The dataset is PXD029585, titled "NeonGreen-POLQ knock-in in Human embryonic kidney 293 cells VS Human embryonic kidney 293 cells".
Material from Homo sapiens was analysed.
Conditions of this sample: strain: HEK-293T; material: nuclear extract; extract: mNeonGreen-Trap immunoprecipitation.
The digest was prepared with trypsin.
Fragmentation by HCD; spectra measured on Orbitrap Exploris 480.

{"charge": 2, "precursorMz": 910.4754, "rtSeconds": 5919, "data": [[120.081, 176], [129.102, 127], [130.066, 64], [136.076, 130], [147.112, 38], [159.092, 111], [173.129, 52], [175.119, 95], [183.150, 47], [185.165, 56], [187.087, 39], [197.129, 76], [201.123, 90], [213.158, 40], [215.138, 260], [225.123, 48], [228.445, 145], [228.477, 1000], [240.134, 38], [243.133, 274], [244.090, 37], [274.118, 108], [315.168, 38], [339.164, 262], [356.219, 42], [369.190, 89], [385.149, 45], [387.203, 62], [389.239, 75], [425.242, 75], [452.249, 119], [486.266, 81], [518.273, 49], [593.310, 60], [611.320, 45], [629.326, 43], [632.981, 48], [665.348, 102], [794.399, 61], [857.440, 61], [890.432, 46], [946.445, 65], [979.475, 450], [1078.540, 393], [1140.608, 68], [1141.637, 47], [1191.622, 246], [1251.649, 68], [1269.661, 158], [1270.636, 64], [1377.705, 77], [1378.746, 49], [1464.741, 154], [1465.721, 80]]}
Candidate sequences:
* ELISWLVGQEFELEK [confident]
Mods: none; Chemical formula: C85H130N18O26; Mass error: -2.3 ppm; Share of listed intensity explained: 52%; Precursor neutral mass: 1818.936 Da
Marked peaks: 120.081 [imm. F] | 129.102 [y1-H2O] | 147.112 [y1] | 159.092 [imm. W] | 173.129 [int IS-CO] | 185.165 [int LV-CO] | 201.123 [int IS] | 213.158 [int LV] | 215.138 [a2] | 225.123 [b2-H2O] | 243.133 [b2] | 274.118 [int SW] | 356.219 [b3] | 369.190 [int ISW-H2O] | 387.203 [int ISW] | 389.239 [y3] | 425.242 [b4-H2O] | 518.273 [y4] | 611.320 [b5-H2O] | 629.326 [b5] | 665.348 [y5] | 794.399 [y6] | 979.475 [y8] | 1078.540 [y9] | 1191.622 [y10] | 1377.705 [y11] | 1464.741 [y12]